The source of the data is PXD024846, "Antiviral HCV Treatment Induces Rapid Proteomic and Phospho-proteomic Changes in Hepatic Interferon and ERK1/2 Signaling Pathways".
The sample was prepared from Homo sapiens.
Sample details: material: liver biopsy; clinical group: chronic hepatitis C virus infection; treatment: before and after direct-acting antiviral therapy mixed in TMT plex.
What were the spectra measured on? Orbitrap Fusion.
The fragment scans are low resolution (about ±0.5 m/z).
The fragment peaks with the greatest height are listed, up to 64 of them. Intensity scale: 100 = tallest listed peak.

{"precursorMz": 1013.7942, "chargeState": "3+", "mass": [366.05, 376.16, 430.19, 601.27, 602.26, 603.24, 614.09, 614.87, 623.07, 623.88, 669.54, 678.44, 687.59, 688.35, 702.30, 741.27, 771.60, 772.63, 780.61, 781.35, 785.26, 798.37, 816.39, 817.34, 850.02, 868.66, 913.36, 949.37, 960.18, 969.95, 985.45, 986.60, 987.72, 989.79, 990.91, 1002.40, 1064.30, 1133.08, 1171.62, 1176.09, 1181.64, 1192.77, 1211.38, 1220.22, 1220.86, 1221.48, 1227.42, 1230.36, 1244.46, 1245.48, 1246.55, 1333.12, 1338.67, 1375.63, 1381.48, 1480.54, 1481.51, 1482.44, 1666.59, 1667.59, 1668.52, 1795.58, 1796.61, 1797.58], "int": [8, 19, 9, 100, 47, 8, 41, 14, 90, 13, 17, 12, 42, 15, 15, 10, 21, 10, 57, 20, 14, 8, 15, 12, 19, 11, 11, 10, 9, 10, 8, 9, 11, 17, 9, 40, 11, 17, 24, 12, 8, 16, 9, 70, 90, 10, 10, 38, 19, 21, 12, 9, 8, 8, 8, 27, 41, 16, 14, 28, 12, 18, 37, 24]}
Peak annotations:
376.16	y1 +K[+229.1629]
601.27	y3 +PQ
702.30	y4 +T
816.39	y5 +N
1244.46	y9
623.07	y9++
687.59	y10++ +E
780.61	y12++ +GE
1064.30	y17++
1192.77	y19++ +EE
430.19	b2 +[+229.1629]-VT
913.36	b6
1381.48	b10
1480.54	b11 +V
741.27	b11++
1666.59	b13 +GE
1795.58	b14 +E
1220.22	b20++
798.37	y5-H2O
1227.42	y9-NH3
785.26	b13-H3PO4++
602.26	y3 M+1
Shortlist:
1. [+229.1629]-VTPQEEADS[+79.9663]DVGEEPDSENTPQK[+229.1629]: 75%
2. [+229.1629]-VT[+79.9663]PQEEADSDVGEEPDSENTPQK[+229.1629]: 25%
From protein: FYVE, RhoGEF and PH domain-containing protein 3 (FGD3, Q5JSP0)